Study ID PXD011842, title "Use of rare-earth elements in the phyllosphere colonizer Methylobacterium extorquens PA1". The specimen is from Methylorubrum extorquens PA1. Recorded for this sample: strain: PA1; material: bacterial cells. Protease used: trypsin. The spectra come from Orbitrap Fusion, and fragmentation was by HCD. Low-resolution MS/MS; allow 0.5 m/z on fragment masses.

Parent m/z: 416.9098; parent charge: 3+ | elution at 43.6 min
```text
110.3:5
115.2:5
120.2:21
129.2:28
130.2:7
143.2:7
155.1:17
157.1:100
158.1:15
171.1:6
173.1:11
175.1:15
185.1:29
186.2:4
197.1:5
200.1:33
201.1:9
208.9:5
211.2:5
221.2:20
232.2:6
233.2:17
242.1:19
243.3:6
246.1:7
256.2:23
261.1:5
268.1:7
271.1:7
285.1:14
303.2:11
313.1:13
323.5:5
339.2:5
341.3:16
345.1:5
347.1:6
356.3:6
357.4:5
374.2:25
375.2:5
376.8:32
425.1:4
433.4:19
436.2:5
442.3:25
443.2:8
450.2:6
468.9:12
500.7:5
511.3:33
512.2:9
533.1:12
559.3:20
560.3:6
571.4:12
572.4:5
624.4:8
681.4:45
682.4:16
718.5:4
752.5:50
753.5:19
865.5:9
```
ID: ALGAALAGLHAAGR (very strong, 99%)
PTMs: none; Formula: C54H93N19O15; Error: -1.8 ppm; Explained intensity: 58%; Backbone bonds with an ion: 12 of 13; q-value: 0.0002; Protein's organism: Methylorubrum extorquens; Neutral mass: 1247.708 Da
Peak labels:
157.1 a2 or y1-H2O
175.1 y1
185.1 b2
232.2 y2
242.1 b3
256.2 y5^2+
285.1 y3-H2O or b7^2+
303.2 y3
313.1 b4 or b8^2+
341.3 y7^2+
374.2 y4
375.2 y4 isotope
376.8 y8^2+
433.4 y9^2+
468.9 y10^2+
511.3 y5
512.2 y5 isotope
533.1 y12^2+
624.4 y6
681.4 y7
682.4 y7 isotope
752.5 y8
753.5 y8 isotope
865.5 y9